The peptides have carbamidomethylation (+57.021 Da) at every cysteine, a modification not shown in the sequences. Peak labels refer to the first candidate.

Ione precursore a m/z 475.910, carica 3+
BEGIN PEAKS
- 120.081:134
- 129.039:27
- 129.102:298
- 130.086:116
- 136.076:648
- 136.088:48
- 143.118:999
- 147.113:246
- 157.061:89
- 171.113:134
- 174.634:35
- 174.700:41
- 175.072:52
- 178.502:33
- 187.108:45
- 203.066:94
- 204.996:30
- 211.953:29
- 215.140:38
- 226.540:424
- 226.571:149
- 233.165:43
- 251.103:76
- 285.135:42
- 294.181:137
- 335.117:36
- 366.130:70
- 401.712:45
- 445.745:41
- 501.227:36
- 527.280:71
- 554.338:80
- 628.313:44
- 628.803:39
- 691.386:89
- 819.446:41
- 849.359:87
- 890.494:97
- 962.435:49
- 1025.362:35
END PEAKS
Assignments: y1 +K 147.113, y2 +F 294.181, y4 +FL 554.338, y5 +H 691.386, y6 +Q 819.446, y7 +A 890.494, y7(2+) 445.745, y8(2+) +Y 527.280, y10(2+) +SD 628.313, b2 +GI 171.113, y1-H2O 129.102, y1-NH3 130.086, y6-NH3(2+) 401.712, b9-H2O(2+) 501.227, a2 143.118, int(SD-CO) 175.072, int(SD) 203.066, int(HF) 285.135, int(SDY) 366.130, imm F 120.081, imm Y 136.076
Proposed peptide: GISDYAQHFLFK (confidence 50%); else GLSDYAQHFLFK (confidence 50%)
Neutral mass: 1424.708 Da

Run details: The sample under study is from Fomitopsis pinicola. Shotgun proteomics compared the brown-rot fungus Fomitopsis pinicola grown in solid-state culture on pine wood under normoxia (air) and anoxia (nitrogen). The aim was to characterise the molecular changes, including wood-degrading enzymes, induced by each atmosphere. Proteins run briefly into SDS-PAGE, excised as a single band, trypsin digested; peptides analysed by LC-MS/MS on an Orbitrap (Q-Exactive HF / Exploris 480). Protease used: trypsin. Instrument = Orbitrap Exploris 480.